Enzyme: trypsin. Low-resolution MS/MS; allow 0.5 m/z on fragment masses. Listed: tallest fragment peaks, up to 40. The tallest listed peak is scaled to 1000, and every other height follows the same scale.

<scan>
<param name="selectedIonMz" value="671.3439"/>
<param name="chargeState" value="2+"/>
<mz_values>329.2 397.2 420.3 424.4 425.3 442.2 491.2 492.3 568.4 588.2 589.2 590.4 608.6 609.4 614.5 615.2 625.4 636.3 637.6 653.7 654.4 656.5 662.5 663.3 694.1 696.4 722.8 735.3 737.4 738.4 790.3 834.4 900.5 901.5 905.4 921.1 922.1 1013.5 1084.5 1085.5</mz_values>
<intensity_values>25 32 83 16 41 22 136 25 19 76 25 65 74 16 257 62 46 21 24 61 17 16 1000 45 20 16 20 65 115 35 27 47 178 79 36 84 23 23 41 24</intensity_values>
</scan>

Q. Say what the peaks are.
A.
420.3: y4
491.2: y5
590.4: y6
737.4: y7
900.5: y8
1013.5: y9
1084.5: y10
329.2: b3
442.2: b4
425.3: b4-NH3
588.2: b5-NH3
735.3: b6-NH3
834.4: b7-NH3
905.4: b8-NH3
662.5: precursor-H2O 2+
492.3: y5 M+1
589.2: b5-NH3 M+1
738.4: y7 M+1
901.5: y8 M+1
1085.5: y10 M+1

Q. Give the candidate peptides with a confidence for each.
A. QEAIYFVAGTSR, 99%

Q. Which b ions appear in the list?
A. b3 and b4.

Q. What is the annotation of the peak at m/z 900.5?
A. Identity of m/z 900.5: y8 - the last 8 residues (YFVAGTSR), charge 1+.

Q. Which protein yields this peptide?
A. Endoplasmin (CGI_10025730, K1QX26), residues 822 to 833; number of other genes with the same peptide: 2.

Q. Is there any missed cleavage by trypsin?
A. It has none.